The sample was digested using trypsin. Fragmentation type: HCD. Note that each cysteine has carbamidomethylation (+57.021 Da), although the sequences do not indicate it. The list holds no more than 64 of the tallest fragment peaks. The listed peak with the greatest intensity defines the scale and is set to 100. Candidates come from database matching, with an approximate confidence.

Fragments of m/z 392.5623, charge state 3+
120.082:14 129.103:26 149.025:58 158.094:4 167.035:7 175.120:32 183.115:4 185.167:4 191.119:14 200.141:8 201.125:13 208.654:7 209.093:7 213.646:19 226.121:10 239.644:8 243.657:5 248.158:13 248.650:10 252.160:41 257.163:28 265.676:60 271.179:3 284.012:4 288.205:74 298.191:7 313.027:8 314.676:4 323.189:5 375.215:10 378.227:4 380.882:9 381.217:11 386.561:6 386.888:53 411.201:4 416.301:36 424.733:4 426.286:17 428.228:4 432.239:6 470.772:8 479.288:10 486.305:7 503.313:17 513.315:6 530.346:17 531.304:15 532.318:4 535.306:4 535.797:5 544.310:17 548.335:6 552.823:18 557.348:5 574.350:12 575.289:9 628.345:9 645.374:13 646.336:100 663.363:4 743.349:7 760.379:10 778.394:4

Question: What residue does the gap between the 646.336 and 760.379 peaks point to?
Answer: The spacing of 114.043 matches asparagine (N), whose residue mass is 114.043.

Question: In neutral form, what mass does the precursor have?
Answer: 1174.665 Da, where the mass equals 3 times (m/z − 1.00728).

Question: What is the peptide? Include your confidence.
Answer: AFRGVDNKIR
Match confidence: 0.99

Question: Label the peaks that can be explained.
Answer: 120.082 (immonium F); 158.094 (y1-NH3); 175.120 (y1); 191.119 (a2); 200.141 (y3-NH3²⁺); 208.654 (y3²⁺); 257.163 (y4-NH3²⁺); 265.676 (y4²⁺); 271.179 (y2-NH3); 288.205 (y2); 314.676 (y5-NH3²⁺); 323.189 (y5²⁺); 375.215 (b3); 386.561 (parent-H2O³⁺); 386.888 (parent-NH3³⁺); 416.301 (y3); 428.228 (int RGVD); 432.239 (b4); 470.772 (y8-NH3²⁺); 479.288 (y8²⁺); 503.313 (a5); 513.315 (y4-NH3); 530.346 (y4); 531.304 (b5); 544.310 (y9-NH3²⁺); 552.823 (y9²⁺); 628.345 (y5-NH3); 645.374 (y5); 646.336 (b6); 743.349 (b7-NH3); 760.379 (b7)

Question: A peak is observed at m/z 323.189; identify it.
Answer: You are looking at y5²⁺ at m/z 323.189, which corresponds to the last 5 residues (DNKIR), charge 2+.

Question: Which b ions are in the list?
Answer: b3, b4, b5, b6 and b7.

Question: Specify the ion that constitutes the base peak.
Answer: The peak at m/z 646.336 is assigned to b6, which represents the first 6 residues (AFRGVD), charge 1+.

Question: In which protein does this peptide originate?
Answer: Branched-chain-amino-acid aminotransferase, cytosolic (BCAT1, P54687), residues 100 to 109.